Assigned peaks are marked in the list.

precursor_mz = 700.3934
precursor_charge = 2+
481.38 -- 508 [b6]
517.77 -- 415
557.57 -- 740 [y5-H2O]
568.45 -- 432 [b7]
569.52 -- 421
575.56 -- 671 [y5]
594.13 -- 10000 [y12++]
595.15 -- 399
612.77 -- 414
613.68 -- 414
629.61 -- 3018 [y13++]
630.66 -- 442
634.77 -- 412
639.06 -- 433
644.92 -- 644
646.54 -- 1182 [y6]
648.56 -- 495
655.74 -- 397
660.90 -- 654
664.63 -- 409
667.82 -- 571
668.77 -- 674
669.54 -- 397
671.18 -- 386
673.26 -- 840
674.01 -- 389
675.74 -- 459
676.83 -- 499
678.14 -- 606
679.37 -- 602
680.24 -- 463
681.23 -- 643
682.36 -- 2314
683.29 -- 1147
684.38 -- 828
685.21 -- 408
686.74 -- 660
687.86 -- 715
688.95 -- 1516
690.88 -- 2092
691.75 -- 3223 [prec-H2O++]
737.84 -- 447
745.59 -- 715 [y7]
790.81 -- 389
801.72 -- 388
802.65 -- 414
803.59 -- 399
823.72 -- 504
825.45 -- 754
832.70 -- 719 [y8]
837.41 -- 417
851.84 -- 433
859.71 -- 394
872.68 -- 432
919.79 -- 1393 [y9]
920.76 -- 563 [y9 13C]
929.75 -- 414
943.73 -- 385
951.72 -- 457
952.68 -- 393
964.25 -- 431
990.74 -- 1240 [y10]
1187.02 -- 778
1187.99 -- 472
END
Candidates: {"AAAPVASSVASEVIK": "99%"}
Matched intensity: 44%; Bonds covered: 8 of 14; Protein's organism: Selaginella moellendorffii; Measured neutral mass: 1398.772 Da; Order not shown by the fragments: P4-V5, S11-K15

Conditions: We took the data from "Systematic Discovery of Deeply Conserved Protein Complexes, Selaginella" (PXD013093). Organism of origin: Selaginella moellendorffii. The sample: run type: fraction series; material: green tissue; extract: native protein extract, size exclusion chromatography; fraction: SEC fraction 23. The proteins were cleaved with trypsin. The data come from Orbitrap Fusion Lumos. Expect fragment mass errors of up to 0.5 m/z.